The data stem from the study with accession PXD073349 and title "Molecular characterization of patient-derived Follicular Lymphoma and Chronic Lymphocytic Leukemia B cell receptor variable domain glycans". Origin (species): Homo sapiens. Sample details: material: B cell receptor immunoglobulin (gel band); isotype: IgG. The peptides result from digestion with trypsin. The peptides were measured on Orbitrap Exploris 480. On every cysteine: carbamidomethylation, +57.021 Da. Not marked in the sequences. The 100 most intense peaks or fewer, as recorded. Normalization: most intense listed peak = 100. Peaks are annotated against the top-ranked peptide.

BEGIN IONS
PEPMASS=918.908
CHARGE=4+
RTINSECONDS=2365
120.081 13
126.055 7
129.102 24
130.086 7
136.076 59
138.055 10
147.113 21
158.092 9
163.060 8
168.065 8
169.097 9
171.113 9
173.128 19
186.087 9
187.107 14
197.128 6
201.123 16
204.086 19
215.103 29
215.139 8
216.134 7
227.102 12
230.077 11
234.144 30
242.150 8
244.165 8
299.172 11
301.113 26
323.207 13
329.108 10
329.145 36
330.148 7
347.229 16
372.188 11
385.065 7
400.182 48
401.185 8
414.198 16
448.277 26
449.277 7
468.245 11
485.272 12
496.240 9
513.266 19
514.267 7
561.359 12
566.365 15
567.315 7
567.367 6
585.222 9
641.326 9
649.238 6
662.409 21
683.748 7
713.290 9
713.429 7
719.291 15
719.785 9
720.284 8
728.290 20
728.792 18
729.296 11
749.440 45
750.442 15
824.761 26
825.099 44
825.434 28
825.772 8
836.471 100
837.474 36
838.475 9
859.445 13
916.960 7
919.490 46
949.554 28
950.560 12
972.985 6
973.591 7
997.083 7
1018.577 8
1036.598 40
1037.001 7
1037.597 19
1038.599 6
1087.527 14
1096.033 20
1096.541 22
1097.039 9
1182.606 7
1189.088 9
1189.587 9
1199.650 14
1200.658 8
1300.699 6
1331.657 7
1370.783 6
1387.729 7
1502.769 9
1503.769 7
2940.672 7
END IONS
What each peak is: 147.113 -> y(1), 448.277 -> y(4), 662.409 -> y(6), 1036.598 -> y(9), 1199.650 -> y(10), 836.471 -> b(7), 949.554 -> b(8), 129.102 -> y(1)-H2O, 130.086 -> y(1)-NH3, 1018.577 -> y(9)-H2O, 169.097 -> b(2)-NH3, 138.055 -> HexNAc fragment, 168.065 -> HexNAc-2H2O, 204.086 -> HexNAc, 513.266 -> Y2+Fuc++++, 749.440 -> Y0++, 120.081 -> imm F, 136.076 -> imm Y, 449.277 -> y(4) iso1, 837.474 -> b(7) iso1, 838.475 -> b(7) iso2, 950.560 -> b(8) iso1, 1037.597 -> y(9) iso1, 1038.599 -> y(9) iso2, 1200.658 -> y(10) iso1
Plausible peptides:
1) KGLYIFNLTSLTK, glycosylated (about 2173 Da of glycan, composition uncertain), taking the precursor as the M+2 isotope peak	90%
Precursor neutral mass: 3671.603 Da